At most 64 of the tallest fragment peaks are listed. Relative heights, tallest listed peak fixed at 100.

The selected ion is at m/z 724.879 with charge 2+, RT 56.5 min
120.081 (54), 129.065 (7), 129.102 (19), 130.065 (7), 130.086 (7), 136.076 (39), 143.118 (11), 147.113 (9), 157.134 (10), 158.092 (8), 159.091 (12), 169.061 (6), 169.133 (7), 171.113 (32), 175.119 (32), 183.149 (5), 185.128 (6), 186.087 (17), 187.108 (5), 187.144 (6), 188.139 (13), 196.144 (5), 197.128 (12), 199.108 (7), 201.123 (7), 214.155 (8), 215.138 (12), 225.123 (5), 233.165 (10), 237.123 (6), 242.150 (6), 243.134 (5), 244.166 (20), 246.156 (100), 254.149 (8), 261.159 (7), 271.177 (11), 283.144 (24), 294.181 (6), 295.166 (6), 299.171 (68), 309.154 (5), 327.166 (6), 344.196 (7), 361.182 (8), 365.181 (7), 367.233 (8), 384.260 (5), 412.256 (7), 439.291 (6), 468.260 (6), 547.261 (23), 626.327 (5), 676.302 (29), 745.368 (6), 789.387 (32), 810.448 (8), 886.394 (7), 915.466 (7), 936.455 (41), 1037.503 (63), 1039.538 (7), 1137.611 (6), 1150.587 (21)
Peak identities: 175.12 is y1 +R | 246.16 is y2 +A | 361.18 is y3 +D | 547.26 is y4 +W | 676.30 is y5 +E | 789.39 is y6 +L | 936.46 is y7 +F | 1037.50 is y8 +T | 1150.59 is y9 +L | 171.11 is b2 +LG | 299.17 is b3 +Q | 412.26 is b4 +L | 158.09 is y1-NH3 | 143.12 is a2 | 271.18 is a3 | 384.26 is a4 | 186.09 is int(GQ) | 187.14 is int(LT-CO) | 197.13 is int(LT-H2O) | 214.16 is int(QL-CO) | 215.14 is int(LT) | 225.12 is int(LE-H2O) | 233.17 is int(FL-CO) | 242.15 is int(QL) | 243.13 is int(LE) | 261.16 is int(FL) | 120.08 is F immonium | 159.09 is W immonium
Plausible peptides:
1) LGQLTFLEWDAR (99%)
Molecular formula: C67H101N17O19
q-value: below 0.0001
Protein: NADH dehydrogenase [ubiquinone] 1 alpha subcomplex subunit 9, mitochondrial (Ndufa9, Q9DC69)
Residues: 100-111
Taxon: Mus musculus
Measured neutral mass: 1447.743 Da
Residues the ladder does not order: L1-G2

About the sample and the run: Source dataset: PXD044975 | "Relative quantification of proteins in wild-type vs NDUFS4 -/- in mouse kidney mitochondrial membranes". The sample material stems from Mus musculus. The sample: material: kidney mitochondrial membranes; genotype: wild type; health: healthy; time: age 4-5 weeks. The proteins were cleaved with trypsin. The peptide ions were fragmented by HCD; the mass spectrometer was Q Exactive HF.